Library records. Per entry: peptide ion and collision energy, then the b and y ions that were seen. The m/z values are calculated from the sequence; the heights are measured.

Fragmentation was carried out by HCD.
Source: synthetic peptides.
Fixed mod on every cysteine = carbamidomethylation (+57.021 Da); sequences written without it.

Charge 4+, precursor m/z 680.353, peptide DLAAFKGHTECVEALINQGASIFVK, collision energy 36
m/z 147.1128, intensità 39 y1
m/z 197.1284, intensità 1 y3++
m/z 229.1183, intensità 67 b2
m/z 246.1812, intensità 24 y2
m/z 300.1554, intensità 70 b3
m/z 371.1925, intensità 39 b4
m/z 393.2496, intensità 39 y3
m/z 420.7218, intensità 2 b8++
m/z 425.2451, intensità 3 y8++
m/z 482.2665, intensità 5 y9++
m/z 486.8943, intensità 2 b13+++
m/z 506.3337, intensità 11 y4
m/z 518.2609, intensità 12 b5
m/z 535.7669, intensità 6 b10++
m/z 593.3657, intensità 27 y5
m/z 615.7822, intensità 40 b11++
m/z 646.3559, intensità 2 b6
m/z 664.4028, intensità 18 y6
m/z 665.3165, intensità 20 b12++
m/z 666.6631, intensità 2 b18+++
m/z 685.6703, intensità 1 b19+++
m/z 703.3774, intensità 3 b7
m/z 709.3494, intensità 1 b20+++
m/z 721.4243, intensità 69 y7
m/z 729.8377, intensità 57 b13++
m/z 765.3563, intensità 100 b14++
m/z 821.8983, intensità 26 b15++
m/z 840.4363, intensità 4 b8
m/z 849.4828, intensità 12 y8
m/z 878.4404, intensità 3 b16++
m/z 935.4618, intensità 1 b17++
m/z 963.5258, intensità 20 y9
m/z 1070.5265, intensità 4 b10
m/z 1076.6099, intensità 2 y10
m/z 1230.5571, intensità 2 b11

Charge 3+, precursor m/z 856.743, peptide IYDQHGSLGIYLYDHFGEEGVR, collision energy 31
m/z 175.1190, intensità 27 y1
m/z 277.1547, intensità 24 b2
m/z 331.2088, intensità 15 y3
m/z 392.1816, intensità 15 b3
m/z 460.2514, intensità 22 y4
m/z 465.7250, intensità 41 y8++
m/z 520.2402, intensità 8 b4
m/z 523.2385, intensità 17 y9++
m/z 589.2940, intensità 9 y5
m/z 604.7702, intensità 26 y10++
m/z 624.3064, intensità 9 b11++
m/z 646.3155, intensità 78 y6
m/z 657.2991, intensità 17 b5
m/z 661.3122, intensità 15 y11++
m/z 714.3206, intensità 11 b6
m/z 742.8439, intensità 35 y12++
m/z 793.3839, intensità 100 y7
m/z 801.3526, intensità 12 b7
m/z 827.8966, intensità 17 y14++
m/z 884.4387, intensità 15 y15++
m/z 914.4366, intensità 21 b8
m/z 927.9547, intensità 9 y16++
m/z 930.4428, intensità 84 y8
m/z 956.4654, intensità 51 y17++
m/z 971.4581, intensità 37 b9
m/z 1024.9949, intensità 16 y18++
m/z 1045.4697, intensità 58 y9
m/z 1084.5422, intensità 30 b10
m/z 1208.5331, intensità 51 y10
m/z 1247.6055, intensità 23 b11
m/z 1321.6172, intensità 29 y11
m/z 1484.6804, intensità 27 y12

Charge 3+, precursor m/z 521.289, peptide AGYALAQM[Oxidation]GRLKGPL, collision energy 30
m/z 129.0659, intensità 7 b2
m/z 132.1019, intensità 1 y1
m/z 229.1547, intensità 18 y2
m/z 286.1761, intensità 23 y3
m/z 292.1292, intensità 50 b3
m/z 363.1663, intensità 18 b4
m/z 370.7425, intensità 2 y7++
m/z 414.2711, intensità 5 y4
m/z 444.2602, intensità 4 y8++
m/z 476.2504, intensità 2 b5
m/z 508.2895, intensità 20 y9++
m/z 527.3552, intensità 2 y5
m/z 543.8080, intensità 94 y10++
m/z 600.3501, intensità 100 y11++
m/z 635.8687, intensità 96 y12++
m/z 717.4003, intensità 14 y13++
m/z 740.4777, intensità 7 y7
m/z 745.9110, intensità 18 y14++
m/z 887.5131, intensità 6 y8
m/z 1015.5717, intensità 3 y9
m/z 1086.6088, intensità 3 y10

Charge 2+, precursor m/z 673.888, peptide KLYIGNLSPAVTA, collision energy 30
m/z 191.1026, intensità 100 y2
m/z 242.1863, intensità 2 b2
m/z 290.1711, intensità 6 y3
m/z 401.7447, intensità 2 b7++
m/z 405.2496, intensità 5 b3
m/z 445.2607, intensità 7 b8++
m/z 458.2609, intensità 17 y5
m/z 493.7871, intensità 8 b9++
m/z 518.3337, intensità 9 b4
m/z 529.3057, intensità 8 b10++
m/z 545.2930, intensità 3 y6
m/z 575.3552, intensità 2 b5
m/z 578.8398, intensità 2 b11++
m/z 629.3637, intensità 10 b12++
m/z 689.3981, intensità 5 b6
m/z 802.4822, intensità 13 b7
m/z 889.5142, intensità 40 b8
m/z 986.5670, intensità 1 b9
m/z 1057.6040, intensità 57 b10
m/z 1156.6725, intensità 38 b11

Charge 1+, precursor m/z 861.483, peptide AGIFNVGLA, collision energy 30
m/z 242.1499, intensità 83 b3
m/z 260.1605, intensità 17 y3
m/z 359.2289, intensità 26 y4
m/z 389.2183, intensità 24 b4
m/z 503.2613, intensità 68 b5
m/z 602.3297, intensità 100 b6
m/z 659.3511, intensità 33 b7
m/z 772.4352, intensità 28 b8